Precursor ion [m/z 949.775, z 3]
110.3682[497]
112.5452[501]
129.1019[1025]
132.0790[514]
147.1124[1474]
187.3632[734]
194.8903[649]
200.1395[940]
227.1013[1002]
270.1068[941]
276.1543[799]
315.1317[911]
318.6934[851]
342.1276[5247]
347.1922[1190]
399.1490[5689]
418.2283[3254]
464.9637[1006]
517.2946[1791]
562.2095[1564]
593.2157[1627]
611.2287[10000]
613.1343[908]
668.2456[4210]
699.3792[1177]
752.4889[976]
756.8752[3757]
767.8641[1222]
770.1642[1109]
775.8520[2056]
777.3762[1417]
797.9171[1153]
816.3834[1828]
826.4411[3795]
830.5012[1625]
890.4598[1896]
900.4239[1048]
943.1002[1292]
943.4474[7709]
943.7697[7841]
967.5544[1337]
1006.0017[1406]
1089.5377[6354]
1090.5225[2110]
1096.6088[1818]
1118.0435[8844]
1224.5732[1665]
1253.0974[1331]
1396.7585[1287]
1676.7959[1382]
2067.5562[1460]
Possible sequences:
- [Acetyl]-EGDGPDGPADDGAGAQADLEHSLLVAAEK	0.90
Modified residues: acetylation on the N-terminus
Elemental formula: C118H183N33O49
Monoisotopic mass: 2846.2842 Da
Backbone bonds with an ion: 13 of 28
Protein: Pro-opiomelanocortin (POMC, P01189)
Species: Homo sapiens
Measured neutral mass: 2846.303 Da
Residues the ladder does not order: E1-D6, P8-D11, G12-A13, A15-L19, S22-L24
Fragment matches: {"129.1019": "y1-H2O+", "147.1124": "y1+", "270.1068": "internal-DGP", "276.1543": "y2+", "315.1317": "internal-QAD", "347.1922": "y3+", "399.1490": "internal-PADD", "418.2283": "y4+", "517.2946": "y5+", "797.9171": "y15++", "826.4411": "y16++", "830.5012": "y8+", "890.4598": "y18++", "943.7697": "precursor-H2O+++", "967.5544": "y9+", "1089.5377": "y22++", "1096.6088": "y10+", "1118.0435": "y23++"}

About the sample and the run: The sample was prepared from Homo sapiens. Protease used: trypsin. Peptides were fragmented with HCD.